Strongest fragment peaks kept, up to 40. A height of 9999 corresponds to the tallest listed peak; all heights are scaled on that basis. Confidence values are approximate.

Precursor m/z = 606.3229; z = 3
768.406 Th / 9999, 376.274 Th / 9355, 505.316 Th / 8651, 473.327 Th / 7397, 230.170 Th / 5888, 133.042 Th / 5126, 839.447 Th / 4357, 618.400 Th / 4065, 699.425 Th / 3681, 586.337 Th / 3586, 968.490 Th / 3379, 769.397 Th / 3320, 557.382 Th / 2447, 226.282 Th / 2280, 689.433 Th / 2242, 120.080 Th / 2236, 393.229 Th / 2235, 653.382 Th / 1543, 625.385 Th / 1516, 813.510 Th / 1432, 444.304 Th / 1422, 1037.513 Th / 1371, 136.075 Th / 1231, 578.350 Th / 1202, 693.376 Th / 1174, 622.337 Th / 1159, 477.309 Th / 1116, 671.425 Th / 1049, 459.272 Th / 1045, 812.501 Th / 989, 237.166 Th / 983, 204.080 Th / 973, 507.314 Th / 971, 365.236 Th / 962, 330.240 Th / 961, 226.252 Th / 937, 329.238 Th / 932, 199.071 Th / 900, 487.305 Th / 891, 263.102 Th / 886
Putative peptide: [+229.1629]-YIFDAEC[+57.0215]ALEK[+229.1629] 0.99
Mods: a TMT 6/10/11-plex tag on the N-terminus, carbamidomethylation on C7 and a TMT 6/10/11-plex tag on K11
Formula: C77[13C]8H131N15[15N]2O24S
Bonds covered: 9 of 10
From protein: DNA polymerase alpha catalytic subunit (POLA1, P09884)
Order not shown by the fragments: I2-F3
Ions assigned: 120.080 [immonium F], 133.042 [immonium C(cam)], 136.075 [immonium Y], 230.170 [intact tag], 263.102 [int FD], 365.236 [a1], 376.274 [y1], 393.229 [b1], 487.305 [y2-18], 505.316 [y2], 618.400 [y3], 625.385 [a3], 653.382 [b3], 671.425 [y4-18], 689.433 [y4], 768.406 [b4], 839.447 [b5], 968.490 [b6]

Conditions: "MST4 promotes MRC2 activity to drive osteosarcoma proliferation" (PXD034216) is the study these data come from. In terms of species, the sample is from Homo sapiens. Sample details: strain: SaOS-2; material: osteosarcoma cells; tmt mix: MST4 overexpression and empty vector control, three replicates each. The protease here was trypsin. Instrument and fragmentation method: Orbitrap Fusion, HCD.